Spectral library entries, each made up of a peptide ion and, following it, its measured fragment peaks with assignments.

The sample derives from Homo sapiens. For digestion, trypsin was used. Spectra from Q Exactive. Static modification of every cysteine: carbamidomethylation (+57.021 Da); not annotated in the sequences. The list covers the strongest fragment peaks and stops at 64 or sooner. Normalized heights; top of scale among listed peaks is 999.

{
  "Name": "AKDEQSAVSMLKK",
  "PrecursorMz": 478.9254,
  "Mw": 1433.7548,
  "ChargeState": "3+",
  "mass_to_charge": [143.081, 143.118, 147.112, 169.170, 175.119, 197.165, 200.139, 201.123, 217.081, 219.079, 225.042, 225.159, 239.094, 241.093, 242.185, 245.076, 275.209, 279.133, 295.102, 297.099, 299.060, 301.058, 315.163, 321.147, 332.164, 334.143, 351.675, 355.069, 365.147, 371.119, 388.291, 461.152, 461.236, 481.164, 502.252, 504.277, 505.278, 519.334, 555.243, 572.264, 600.301, 603.351, 604.347, 606.363, 624.260, 630.392, 641.282, 645.319, 659.296, 695.303, 705.432, 712.320, 730.334, 732.352, 767.412, 776.473, 797.404, 829.406, 863.501, 974.536, 1235.628, 1278.666, 1308.679, 1466.671],
  "i": [58, 51, 146, 55, 82, 113, 70, 44, 44, 57, 42, 89, 101, 86, 114, 68, 157, 238, 45, 89, 130, 93, 49, 59, 53, 44, 62, 71, 162, 128, 110, 93, 66, 96, 45, 80, 157, 128, 48, 88, 43, 86, 124, 999, 43, 61, 180, 321, 217, 67, 544, 198, 344, 197, 256, 133, 175, 41, 175, 43, 173, 64, 80, 84],
  "label": ["", "", "y1", "", "", "", "b2", "", "internal DE-CO", "internal SM", "", "", "", "", "internal LK", "internal DE", "y2", "", "", "", "", "", "b3", "b6-H2O++", "internal SML", "", "", "", "", "", "y3", "", "", "", "", "", "", "y4", "b5-NH3", "b5", "", "", "", "y5", "", "", "b6-H2O", "", "b6", "", "y6", "b7-H2O", "b7", "", "", "y7", "", "b8", "y8", "y9-NH3", "y11", "", "", ""]
}
Assignment confidence: confident, 99%

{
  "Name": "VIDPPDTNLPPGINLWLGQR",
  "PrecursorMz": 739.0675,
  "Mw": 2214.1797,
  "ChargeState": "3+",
  "mass_to_charge": [159.091, 172.071, 175.118, 183.113, 185.165, 200.139, 213.086, 213.160, 219.079, 228.134, 243.132, 252.133, 285.157, 299.061, 310.139, 328.186, 360.198, 365.214, 411.187, 413.197, 473.284, 479.260, 508.202, 525.228, 592.345, 610.320, 617.344, 628.339, 638.313, 659.362, 677.298, 723.400, 741.407, 753.343, 754.423, 772.445, 790.389, 836.476, 837.491, 852.405, 853.419, 886.491, 889.451, 890.469, 945.511, 949.560, 957.453, 965.493, 1008.522, 1018.492, 1056.589, 1094.563, 1147.553, 1153.646, 1233.668, 1250.698, 1887.984],
  "i": [23, 11, 37, 15, 64, 62, 18, 27, 13, 44, 10, 20, 11, 18, 20, 13, 62, 13, 12, 12, 67, 33, 11, 51, 16, 37, 11, 30, 170, 164, 27, 26, 11, 46, 57, 60, 69, 30, 11, 104, 42, 169, 34, 13, 13, 33, 11, 266, 13, 33, 39, 25, 18, 455, 10, 999, 45],
  "label": ["Imm-W", "", "y1", "", "a2", "internal NL-CO", "internal DP", "b2", "", "internal NL", "", "internal PPG", "internal GIN", "", "internal DPP", "b3", "y3", "", "internal PPDT", "", "y4", "internal PPGIN", "", "internal PPDTN", "internal PPGINL", "", "y11-NH3++", "", "internal PPDTNL", "y5", "", "", "", "", "", "y6", "", "", "", "b8", "", "y7", "", "", "", "", "", "b9", "", "", "y9", "", "", "y10", "y11-NH3", "y11", ""]
}
Assignment confidence: confident, 99%

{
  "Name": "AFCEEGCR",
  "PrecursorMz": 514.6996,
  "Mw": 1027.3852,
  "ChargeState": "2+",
  "mass_to_charge": [165.100, 168.886, 171.076, 175.118, 186.087, 191.117, 219.112, 226.082, 232.582, 236.183, 259.581, 262.084, 265.006, 276.941, 290.080, 300.919, 318.894, 329.561, 392.169, 396.639, 420.860, 521.211, 536.296, 632.245, 650.250, 709.328, 793.258, 810.284, 870.447],
  "i": [24, 11, 19, 74, 18, 282, 40, 12, 13, 14, 15, 31, 21, 25, 17, 16, 31, 15, 155, 19, 39, 287, 29, 40, 374, 36, 20, 999, 21],
  "label": ["", "", "", "y1", "", "a2", "b2", "", "", "", "", "internal CE-CO", "", "", "internal CE", "", "", "", "y3", "y6-H2O++", "", "y4", "", "y5-H2O", "y5", "", "y6-NH3", "y6", ""]
}
Assignment confidence: confident, 99%

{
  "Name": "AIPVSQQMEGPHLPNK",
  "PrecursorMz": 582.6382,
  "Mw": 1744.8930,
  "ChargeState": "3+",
  "mass_to_charge": [141.102, 143.118, 147.113, 157.133, 169.133, 171.113, 171.149, 173.128, 175.119, 185.128, 187.144, 197.128, 199.144, 216.097, 237.123, 261.156, 284.158, 288.201, 324.145, 344.156, 358.208, 471.292, 531.285, 540.274, 567.269, 608.798, 620.349, 666.292, 674.820, 684.847, 689.340, 694.349, 755.390, 762.428, 779.375, 841.413, 880.421, 891.473, 906.424, 942.461, 964.543, 995.452, 1008.452, 1022.505, 1031.552, 1079.520, 1091.487, 1150.562, 1167.567, 1204.577, 1217.573, 1231.674, 1261.592, 1349.657, 1365.655, 1403.654, 1465.709, 1467.769, 1516.751, 1531.765, 1543.758, 1561.777, 1564.763, 1733.925],
  "i": [55, 122, 96, 238, 381, 57, 65, 59, 100, 69, 139, 149, 54, 79, 84, 90, 61, 74, 54, 57, 357, 88, 63, 94, 74, 67, 66, 67, 51, 87, 80, 125, 61, 204, 124, 55, 53, 74, 85, 56, 101, 219, 114, 140, 82, 122, 88, 80, 699, 60, 69, 297, 150, 83, 553, 68, 61, 64, 54, 117, 64, 999, 59, 209],
  "label": ["", "", "y1", "a2", "", "", "", "", "", "b2", "", "", "", "", "", "y2", "internal PVS", "", "", "internal SQQ", "y3", "y4", "", "internal PVSQQ", "y10-NH3++", "", "", "", "y12-NH3++", "", "", "", "", "y7", "", "", "", "y8", "", "", "", "", "", "y9", "", "", "", "y10", "", "", "", "", "y11-NH3", "", "y12", "", "", "", "", "", "y14-H2O", "y14", "", ""]
}
Assignment confidence: confident, 99%